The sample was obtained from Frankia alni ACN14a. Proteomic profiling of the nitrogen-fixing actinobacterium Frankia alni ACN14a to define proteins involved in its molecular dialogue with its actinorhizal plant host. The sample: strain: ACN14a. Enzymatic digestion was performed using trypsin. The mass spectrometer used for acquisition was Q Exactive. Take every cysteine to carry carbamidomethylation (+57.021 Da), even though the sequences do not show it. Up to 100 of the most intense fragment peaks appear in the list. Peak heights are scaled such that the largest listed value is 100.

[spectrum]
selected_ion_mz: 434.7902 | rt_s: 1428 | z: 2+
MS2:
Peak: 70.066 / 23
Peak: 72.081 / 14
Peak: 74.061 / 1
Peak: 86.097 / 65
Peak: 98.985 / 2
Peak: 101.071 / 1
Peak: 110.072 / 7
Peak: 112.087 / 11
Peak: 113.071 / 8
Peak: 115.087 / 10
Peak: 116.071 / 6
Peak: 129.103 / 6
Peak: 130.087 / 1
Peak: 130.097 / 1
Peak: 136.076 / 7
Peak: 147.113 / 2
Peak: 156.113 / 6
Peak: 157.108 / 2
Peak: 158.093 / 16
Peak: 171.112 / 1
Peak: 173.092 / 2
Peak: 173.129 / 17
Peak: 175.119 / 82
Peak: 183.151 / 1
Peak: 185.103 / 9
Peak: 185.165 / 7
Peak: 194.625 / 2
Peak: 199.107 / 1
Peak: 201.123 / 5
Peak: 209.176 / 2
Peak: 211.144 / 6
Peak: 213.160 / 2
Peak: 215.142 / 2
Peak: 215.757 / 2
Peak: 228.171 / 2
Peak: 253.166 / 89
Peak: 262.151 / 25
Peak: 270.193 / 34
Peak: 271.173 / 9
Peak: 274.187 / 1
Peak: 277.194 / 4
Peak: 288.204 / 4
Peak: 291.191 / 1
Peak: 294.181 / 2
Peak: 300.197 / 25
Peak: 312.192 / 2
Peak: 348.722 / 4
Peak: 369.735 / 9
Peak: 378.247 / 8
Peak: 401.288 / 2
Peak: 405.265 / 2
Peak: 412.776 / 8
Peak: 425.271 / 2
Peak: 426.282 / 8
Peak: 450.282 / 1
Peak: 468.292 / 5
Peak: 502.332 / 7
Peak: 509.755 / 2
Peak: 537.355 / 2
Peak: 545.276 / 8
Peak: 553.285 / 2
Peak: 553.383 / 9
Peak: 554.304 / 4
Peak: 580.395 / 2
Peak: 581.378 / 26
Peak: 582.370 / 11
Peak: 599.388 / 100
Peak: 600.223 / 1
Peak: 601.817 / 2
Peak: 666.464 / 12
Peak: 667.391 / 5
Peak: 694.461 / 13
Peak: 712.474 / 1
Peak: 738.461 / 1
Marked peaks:
175.119  y1+
288.204  y2+
401.288  y3+
502.332  y4+
599.388  y5+
300.197  y5++
378.247  y6++
270.193  b2+
468.292  b4+
581.378  b5+
291.191  b5++
694.461  b6+
157.108  y1-H2O+
158.093  y1-NH3+
271.173  y2-NH3+
738.461  y6-NH3+
369.735  y6-NH3++
253.166  b2-NH3+
450.282  b4-H2O+
553.383  a5+
666.464  a6+
426.282  precursor-NH3++
171.112  int. PT-CO
199.107  int. PT
294.181  int. PTI-H2O
312.192  int. PTI
70.066  P immonium
74.061  T immonium
86.097  L/I immonium
112.087  R-NH3 immonium
Candidates, best first:
#1 LRPTILR: about even, 50%
#2 IRPTLLR: about even, 50%
Mass alone cannot separate the I and L versions.
Neutral mass: 867.566 Da